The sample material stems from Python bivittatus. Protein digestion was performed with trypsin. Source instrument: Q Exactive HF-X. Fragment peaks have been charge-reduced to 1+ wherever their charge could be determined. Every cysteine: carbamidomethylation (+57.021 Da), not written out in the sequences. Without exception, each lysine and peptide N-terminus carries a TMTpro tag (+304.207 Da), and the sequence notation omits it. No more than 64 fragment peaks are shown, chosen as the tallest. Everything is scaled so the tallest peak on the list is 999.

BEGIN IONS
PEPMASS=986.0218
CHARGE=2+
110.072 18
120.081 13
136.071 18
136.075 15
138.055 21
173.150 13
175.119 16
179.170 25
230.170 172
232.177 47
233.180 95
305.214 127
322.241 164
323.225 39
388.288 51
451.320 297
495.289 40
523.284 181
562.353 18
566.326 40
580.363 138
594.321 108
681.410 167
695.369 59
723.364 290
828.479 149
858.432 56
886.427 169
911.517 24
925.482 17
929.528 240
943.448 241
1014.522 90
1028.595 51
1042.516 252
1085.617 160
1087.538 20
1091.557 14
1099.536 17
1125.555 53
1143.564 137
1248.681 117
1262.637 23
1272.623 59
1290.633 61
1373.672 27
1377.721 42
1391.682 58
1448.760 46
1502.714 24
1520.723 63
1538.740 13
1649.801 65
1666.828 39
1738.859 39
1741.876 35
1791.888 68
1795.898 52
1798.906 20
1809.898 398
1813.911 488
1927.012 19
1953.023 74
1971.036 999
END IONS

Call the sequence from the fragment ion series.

The neutral mass is 1970.029 Da for the 2+ precursor at m/z 986.0218.

Stepping through the y ions from the C-terminus, beginning from water plus a proton (19.018):
y1 451.320: +432.302 = K(+304.21)
y2 580.363: +129.043 = E
y3 681.410: +101.047 = T
y4 828.479: +147.069 = F
y5 929.528: +101.049 = T
y6 1028.595: +99.067 = V
y7 1085.617: +57.022 = G
y8 1248.681: +163.064 = Y
y9 1377.721: +129.040 = E
y10 1448.760: +71.039 = A
Beyond the last y ion, up to the whole peptide (MH+): 522.28 = tentatively A + M(+15.99), or M + S, after taking off the terminal +304.21, order unknown

The b series is read from the N-terminus and starts from a proton (1.007):
b? 523.284: +522.277 = tentatively A + M(+15.99), or M + S, after taking off the terminal +304.21, order unknown
b? 594.321: +71.037 = A
b? 723.364: +129.043 = E
b? 886.427: +163.063 = Y
b? 943.448: +57.021 = G
b? 1042.516: +99.068 = V
b? 1143.564: +101.048 = T
b? 1290.633: +147.069 = F
b? 1391.682: +101.049 = T
b? 1520.723: +129.041 = E
Remaining mass between the last b ion and MH+ - H2O: 432.30 = K(+304.21)

Together the steps give <gap 522.277>AEYGVTFTEK, with each open stretch written as its mass.

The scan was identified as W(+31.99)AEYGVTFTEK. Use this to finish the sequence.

522.277: (+304.21)-W(+31.99), 522.276 by calculation
Total: 1970.028 Da calculated, 1970.029 Da from the precursor.

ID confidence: strong, 90%
Interpreted peaks:
1971.036  precursor
451.320  y1
723.364  b3
1042.516  b6
943.448  b5
929.528  y5
523.284  b1
886.427  b4
681.410  y3
1085.617  y7
828.479  y4
580.363  y2
1143.564  b7
305.214  tag ion
1248.681  y8
594.321  b2
1014.522  a6
1520.723  b10
1290.633  b8
1272.623  b8-H2O
695.369  a3
1391.682  b9
858.432  a4
1125.555  b7-H2O
1028.595  y6
1448.760  y10
1377.721  y9
495.289  a1
566.326  a2
1373.672  b9-H2O
911.517  y5-H2O
1502.714  b10-H2O
1262.637  a8
562.353  y2-H2O
136.075  Imm-Y
120.081  Imm-F